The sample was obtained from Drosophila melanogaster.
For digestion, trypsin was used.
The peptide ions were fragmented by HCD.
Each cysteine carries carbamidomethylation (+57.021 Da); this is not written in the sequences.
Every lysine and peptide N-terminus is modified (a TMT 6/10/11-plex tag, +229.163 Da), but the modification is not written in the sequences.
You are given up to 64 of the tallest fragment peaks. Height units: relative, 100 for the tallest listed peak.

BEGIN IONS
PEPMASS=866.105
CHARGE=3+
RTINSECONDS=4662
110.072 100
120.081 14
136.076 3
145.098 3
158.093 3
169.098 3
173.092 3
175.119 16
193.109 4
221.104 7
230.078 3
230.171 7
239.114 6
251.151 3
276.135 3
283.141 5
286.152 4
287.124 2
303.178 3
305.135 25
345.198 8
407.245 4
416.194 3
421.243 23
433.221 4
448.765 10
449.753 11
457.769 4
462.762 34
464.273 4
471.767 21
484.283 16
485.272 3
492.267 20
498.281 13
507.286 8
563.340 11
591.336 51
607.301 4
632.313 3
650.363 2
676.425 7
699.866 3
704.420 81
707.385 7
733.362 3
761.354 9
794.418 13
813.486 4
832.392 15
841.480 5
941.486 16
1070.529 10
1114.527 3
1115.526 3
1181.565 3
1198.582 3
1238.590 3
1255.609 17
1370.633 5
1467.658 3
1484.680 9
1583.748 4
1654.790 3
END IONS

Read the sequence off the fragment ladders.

The precursor's neutral mass is 2595.293 Da, given m/z 866.105 and charge 3+.

y ladder, read from the C-terminal end, beginning with water plus a proton (19.018):
y1 175.119: +156.101 = R
y2 303.178: +128.059 = Q
y(n) 650.363: +347.185 = an unresolved gap
y(n) 707.385: +57.022 = G
y(n) 794.418: +87.033 = S
y(n) 941.486: +147.068 = F
y(n) 1070.529: +129.043 = E
y(n) 1198.582: +128.053 = Q
y(n) 1255.609: +57.027 = G
y(n) 1370.633: +115.024 = D
y(n) 1484.680: +114.047 = N
y(n) 1583.748: +99.068 = V
y(n) 1654.790: +71.042 = A
End of the y ladder to MH+: 941.51 = an unresolved gap

b series read N-terminus first; origin at a proton (1.007):
b1 345.198: +344.191 = D with the terminal +229.16
b2 492.267: +147.069 = F
b3 591.336: +99.069 = V
b4 704.420: +113.084 = L/I
b5 841.480: +137.060 = H

b 841.480 plus y 1654.790 differs from the neutral mass plus two protons by 101.04 = T

The steps fix DFVLHTAVNDGQEFSG[gap 347.185]QR, where a mass stands for residues that they leave open. L stands for leucine or isoleucine, which have the same mass.

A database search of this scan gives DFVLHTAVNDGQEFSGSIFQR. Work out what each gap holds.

- SIF: calculated 347.185, observed 347.185
The peptide's calculated mass is 2595.292 Da.

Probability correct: 99%
Assignments: 110.072 -> H immonium, 120.081 -> F immonium, 145.098 -> TA-CO internal, 158.093 -> y1-NH3, 173.092 -> TA internal, 175.119 -> y1, 221.104 -> HT-H2O internal, 230.078 -> ND internal, 230.171 -> tag ion, 239.114 -> HT internal, 251.151 -> LH internal, 276.135 -> FQ internal, 286.152 -> y2-NH3, 303.178 -> y2, 345.198 -> b1, 421.243 -> b5++, 433.221 -> y3-NH3, 462.762 -> b6-H2O++, 464.273 -> a2, 471.767 -> b6++, 492.267 -> b2, 498.281 -> b7-H2O++, 507.286 -> b7++, 591.336 -> b3, 650.363 -> y5, 676.425 -> a4, 699.866 -> b11++, 704.420 -> b4, 707.385 -> y6, 794.418 -> y7, 813.486 -> a5, 841.480 -> b5, 941.486 -> y8, 1070.529 -> y9, 1181.565 -> y10-NH3, 1198.582 -> y10, 1238.590 -> y11-NH3, 1255.609 -> y11, 1370.633 -> y12, 1467.658 -> y13-NH3, 1484.680 -> y13, 1583.748 -> y14, 1654.790 -> y15